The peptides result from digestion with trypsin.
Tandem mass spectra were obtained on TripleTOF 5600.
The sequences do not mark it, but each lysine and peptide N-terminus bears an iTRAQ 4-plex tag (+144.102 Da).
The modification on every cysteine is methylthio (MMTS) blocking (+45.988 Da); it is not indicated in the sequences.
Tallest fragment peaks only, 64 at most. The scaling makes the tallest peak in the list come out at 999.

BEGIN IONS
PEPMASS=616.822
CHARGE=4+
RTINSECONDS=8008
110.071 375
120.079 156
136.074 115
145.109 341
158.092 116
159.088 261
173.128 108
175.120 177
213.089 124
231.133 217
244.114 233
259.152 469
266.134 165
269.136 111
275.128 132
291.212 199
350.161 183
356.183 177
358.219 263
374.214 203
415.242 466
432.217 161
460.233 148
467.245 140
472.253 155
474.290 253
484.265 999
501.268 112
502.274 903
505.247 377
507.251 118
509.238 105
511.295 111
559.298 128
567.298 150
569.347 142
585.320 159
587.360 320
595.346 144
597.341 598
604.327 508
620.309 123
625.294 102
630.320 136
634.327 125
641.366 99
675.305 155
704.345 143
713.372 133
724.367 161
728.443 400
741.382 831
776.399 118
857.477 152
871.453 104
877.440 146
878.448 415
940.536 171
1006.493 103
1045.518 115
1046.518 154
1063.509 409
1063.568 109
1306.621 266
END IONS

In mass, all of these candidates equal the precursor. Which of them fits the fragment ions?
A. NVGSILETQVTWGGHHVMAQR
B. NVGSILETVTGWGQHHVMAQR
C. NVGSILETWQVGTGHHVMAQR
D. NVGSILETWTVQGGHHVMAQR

B
b and y ion matches: 13 for A, 17 for B, 12 for C and 12 for D.

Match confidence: near certain, 99%
Ions assigned:
- 110.071: imm H
- 145.109: tag ion
- 158.092: y(1)-NH3
- 175.120: y(1)
- 259.152: b(1)
- 358.219: b(2)
- 374.214: y(3)
- 415.242: b(3)
- 484.265: b(4)-H2O
- 502.274: b(4)
- 505.247: y(4)
- 597.341: b(5)-H2O
- 604.327: y(5)
- 625.294: y(10)++
- 704.345: y(12)++
- 724.367: y(6)-NH3
- 728.443: b(6)
- 741.382: y(6)
- 857.477: b(7)
- 878.448: y(7)
- 940.536: b(8)-H2O
- 1006.493: y(8)
- 1045.518: y(19)-NH3++
- 1063.509: y(9)
- 1306.621: y(11)